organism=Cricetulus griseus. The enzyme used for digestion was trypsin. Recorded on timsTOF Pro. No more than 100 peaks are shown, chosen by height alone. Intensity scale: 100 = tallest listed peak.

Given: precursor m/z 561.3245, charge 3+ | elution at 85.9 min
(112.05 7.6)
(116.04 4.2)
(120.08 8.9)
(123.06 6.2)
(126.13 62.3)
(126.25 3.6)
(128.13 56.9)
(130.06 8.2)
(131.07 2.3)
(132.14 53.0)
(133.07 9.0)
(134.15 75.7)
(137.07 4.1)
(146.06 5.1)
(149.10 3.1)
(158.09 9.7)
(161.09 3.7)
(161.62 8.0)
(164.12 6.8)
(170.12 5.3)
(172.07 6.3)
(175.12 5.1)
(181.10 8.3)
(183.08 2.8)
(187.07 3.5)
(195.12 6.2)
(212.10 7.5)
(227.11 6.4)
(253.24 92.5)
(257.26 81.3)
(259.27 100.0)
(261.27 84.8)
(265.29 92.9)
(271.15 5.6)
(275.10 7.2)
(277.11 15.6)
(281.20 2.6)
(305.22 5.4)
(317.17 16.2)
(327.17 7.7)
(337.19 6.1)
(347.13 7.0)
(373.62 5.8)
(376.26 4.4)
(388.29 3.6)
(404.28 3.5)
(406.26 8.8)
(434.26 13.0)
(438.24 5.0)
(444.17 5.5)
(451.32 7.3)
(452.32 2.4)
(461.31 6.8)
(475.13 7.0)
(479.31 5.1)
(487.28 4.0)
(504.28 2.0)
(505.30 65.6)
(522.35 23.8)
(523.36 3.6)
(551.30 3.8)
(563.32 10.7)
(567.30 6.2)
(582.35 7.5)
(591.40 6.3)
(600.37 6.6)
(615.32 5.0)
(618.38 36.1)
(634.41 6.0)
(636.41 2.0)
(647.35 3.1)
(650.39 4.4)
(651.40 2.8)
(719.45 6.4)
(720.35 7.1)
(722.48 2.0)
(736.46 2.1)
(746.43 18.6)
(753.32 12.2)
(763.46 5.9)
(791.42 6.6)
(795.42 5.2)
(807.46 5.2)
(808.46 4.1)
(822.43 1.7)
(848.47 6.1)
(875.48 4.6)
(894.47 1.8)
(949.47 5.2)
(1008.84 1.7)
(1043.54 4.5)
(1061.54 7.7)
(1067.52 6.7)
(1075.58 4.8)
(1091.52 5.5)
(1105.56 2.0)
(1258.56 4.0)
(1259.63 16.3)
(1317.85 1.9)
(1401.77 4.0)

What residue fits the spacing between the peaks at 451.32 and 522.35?
Observed difference: 71.03. Matching residue: alanine (A). Residue mass: 71.04.

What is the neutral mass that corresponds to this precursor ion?
1680.952 Da, i.e. (m/z − 1.00728) × 3.

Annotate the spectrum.
451.32: y1
522.35: y2
736.46: y4
434.26: b1
505.30: b2
618.38: b3
746.43: b4
875.48: b5
1061.54: b7
487.28: b2-H2O
600.37: b3-H2O
1043.54: b7-H2O
406.26: a1
305.22: whole tag
126.13: reporter
128.13: reporter
132.14: reporter
134.15: reporter
452.32: y1 isotope
523.36: y2 isotope

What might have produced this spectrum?
1. [+304.2071]-EALQEADVAK[+304.2071] 99%

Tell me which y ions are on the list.
y1, y2 and y4.

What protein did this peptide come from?
Disks large homolog 5 (Dlg5, A0A9J7F068), residues 511 to 520 (other genes whose proteins hold it: 2).

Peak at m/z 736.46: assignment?
Assignment for m/z 736.46: y4, i.e. the last 4 residues (DVAK), charge 1+.

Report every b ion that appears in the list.
b1, b2, b3, b4, b5 and b7.